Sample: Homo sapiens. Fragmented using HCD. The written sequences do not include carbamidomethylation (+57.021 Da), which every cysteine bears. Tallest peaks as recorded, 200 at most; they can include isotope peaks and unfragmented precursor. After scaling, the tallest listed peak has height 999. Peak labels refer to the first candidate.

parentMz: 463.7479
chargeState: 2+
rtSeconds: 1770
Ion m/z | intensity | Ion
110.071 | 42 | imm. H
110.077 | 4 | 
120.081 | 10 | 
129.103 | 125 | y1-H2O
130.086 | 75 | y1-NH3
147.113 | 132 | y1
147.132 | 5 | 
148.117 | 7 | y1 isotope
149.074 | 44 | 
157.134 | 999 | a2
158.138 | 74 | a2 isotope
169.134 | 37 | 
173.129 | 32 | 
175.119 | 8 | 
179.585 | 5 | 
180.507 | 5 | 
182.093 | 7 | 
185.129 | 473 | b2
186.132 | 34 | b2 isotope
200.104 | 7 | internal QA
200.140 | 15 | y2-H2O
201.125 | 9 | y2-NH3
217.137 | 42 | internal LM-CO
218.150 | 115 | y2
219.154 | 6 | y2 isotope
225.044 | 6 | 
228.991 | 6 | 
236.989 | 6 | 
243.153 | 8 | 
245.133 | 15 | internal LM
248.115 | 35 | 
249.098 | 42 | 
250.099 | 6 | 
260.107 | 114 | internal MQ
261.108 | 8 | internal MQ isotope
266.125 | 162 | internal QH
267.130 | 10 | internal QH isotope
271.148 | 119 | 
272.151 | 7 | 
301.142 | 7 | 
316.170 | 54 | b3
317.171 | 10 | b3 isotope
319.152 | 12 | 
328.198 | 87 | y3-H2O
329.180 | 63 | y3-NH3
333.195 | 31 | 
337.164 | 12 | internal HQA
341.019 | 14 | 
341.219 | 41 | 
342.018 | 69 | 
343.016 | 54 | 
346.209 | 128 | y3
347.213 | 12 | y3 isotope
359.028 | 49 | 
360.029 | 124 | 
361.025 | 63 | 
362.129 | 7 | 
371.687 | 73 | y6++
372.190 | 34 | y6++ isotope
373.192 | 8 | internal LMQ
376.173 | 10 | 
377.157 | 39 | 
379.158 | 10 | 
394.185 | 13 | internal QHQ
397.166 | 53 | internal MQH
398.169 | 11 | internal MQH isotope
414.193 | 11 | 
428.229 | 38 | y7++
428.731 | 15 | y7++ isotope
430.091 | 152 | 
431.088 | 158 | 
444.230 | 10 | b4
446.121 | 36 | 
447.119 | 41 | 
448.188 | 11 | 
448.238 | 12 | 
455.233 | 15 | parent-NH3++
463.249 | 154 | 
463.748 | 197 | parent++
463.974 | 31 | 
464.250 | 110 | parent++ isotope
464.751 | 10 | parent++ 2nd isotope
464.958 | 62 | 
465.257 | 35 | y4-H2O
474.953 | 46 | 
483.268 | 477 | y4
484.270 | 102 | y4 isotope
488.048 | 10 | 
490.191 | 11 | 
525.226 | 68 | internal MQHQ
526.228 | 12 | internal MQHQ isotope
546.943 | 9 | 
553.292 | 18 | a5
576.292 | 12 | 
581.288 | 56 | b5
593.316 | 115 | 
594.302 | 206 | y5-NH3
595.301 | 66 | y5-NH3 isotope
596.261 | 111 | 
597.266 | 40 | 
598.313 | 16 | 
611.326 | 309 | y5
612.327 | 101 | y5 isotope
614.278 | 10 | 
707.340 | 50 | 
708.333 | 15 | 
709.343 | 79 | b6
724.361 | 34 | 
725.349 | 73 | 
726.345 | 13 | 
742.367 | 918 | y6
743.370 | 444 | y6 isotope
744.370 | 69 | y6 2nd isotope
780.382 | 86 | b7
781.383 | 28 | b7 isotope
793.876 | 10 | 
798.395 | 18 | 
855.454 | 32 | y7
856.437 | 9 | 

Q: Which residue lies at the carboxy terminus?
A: K, that is, lysine.

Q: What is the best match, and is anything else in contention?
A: ALMQHQAK
Confidence: near certain, 99%